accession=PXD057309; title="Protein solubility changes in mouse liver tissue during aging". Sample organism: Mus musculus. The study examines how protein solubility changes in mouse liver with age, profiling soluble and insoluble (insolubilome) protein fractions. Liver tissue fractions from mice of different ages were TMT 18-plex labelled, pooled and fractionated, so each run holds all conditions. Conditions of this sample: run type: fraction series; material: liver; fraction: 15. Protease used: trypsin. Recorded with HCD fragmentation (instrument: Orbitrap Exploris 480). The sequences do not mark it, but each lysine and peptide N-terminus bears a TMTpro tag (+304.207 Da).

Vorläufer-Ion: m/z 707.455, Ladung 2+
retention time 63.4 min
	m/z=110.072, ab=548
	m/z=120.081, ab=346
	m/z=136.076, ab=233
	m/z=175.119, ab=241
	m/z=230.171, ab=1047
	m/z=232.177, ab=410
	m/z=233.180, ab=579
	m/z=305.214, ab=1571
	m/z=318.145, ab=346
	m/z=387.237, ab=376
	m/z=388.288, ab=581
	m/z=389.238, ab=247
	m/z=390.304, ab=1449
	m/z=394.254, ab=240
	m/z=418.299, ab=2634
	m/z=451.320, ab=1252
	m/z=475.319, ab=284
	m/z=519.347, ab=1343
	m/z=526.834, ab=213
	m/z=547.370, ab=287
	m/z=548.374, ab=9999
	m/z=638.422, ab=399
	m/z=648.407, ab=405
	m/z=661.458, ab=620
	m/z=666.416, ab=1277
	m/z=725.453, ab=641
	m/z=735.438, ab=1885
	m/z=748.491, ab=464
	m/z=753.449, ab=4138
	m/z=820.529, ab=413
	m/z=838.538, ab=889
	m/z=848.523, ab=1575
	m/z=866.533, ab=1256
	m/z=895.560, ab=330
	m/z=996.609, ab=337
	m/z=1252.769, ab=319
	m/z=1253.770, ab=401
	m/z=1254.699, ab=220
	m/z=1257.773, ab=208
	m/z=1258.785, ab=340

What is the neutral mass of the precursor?
Taking the proton mass 1.00728 off the m/z and then multiplying by 2 gives 1412.895 Da.

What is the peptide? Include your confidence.
FTISLPK - 0.95

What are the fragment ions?
* 120.08 = imm F
* 305.21 = tag ion
* 451.32 = y1
* 548.37 = y2
* 638.42 = a3
* 648.41 = b3-18
* 661.46 = y3
* 666.42 = b3
* 725.45 = a4
* 735.44 = b4-18
* 748.49 = y4
* 753.45 = b4
* 838.54 = a5
* 848.52 = b5-18
* 866.53 = b5

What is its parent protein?
Periaxin (Prx, O55103), residues 910 to 916.